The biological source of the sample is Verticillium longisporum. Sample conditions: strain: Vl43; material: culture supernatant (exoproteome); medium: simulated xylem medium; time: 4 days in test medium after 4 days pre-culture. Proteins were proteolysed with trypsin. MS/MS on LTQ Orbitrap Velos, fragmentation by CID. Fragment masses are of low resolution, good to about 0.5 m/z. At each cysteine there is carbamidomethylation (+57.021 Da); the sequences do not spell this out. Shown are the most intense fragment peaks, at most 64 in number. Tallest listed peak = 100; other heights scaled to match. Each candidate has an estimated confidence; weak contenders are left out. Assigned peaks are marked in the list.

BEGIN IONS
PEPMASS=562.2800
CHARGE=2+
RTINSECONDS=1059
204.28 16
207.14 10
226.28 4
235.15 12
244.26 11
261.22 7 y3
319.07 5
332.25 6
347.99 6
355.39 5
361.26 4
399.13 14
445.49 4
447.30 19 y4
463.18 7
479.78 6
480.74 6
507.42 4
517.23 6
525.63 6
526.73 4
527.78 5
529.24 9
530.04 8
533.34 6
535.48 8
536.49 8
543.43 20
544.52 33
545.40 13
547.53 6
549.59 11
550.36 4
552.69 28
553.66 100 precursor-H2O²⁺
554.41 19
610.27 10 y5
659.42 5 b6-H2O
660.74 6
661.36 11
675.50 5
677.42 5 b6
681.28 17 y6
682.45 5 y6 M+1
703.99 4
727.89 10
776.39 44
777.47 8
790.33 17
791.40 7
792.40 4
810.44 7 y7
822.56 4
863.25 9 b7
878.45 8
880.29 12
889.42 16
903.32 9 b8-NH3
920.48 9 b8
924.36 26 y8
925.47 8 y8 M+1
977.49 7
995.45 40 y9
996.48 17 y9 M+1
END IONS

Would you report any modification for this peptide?
No, there is none to report.

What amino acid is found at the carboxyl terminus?
K, lysine.

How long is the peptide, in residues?
Length: 10 residues.

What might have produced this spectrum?
KANEAYWGGK
Chance of being right: 99%

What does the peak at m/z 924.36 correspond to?
Identity of m/z 924.36: y8 - the last 8 residues (NEAYWGGK), charge 1+.

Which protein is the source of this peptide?
5-methyltetrahydropteroyltriglutamate--homocysteine S-methyltransferase (BN1708_013830, A0A0G4LPJ9), residues 20 to 29 (shared; other genes: 3).

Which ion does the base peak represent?
You are looking at precursor-H2O²⁺ at m/z 553.66, which corresponds to the whole peptide after loss of water.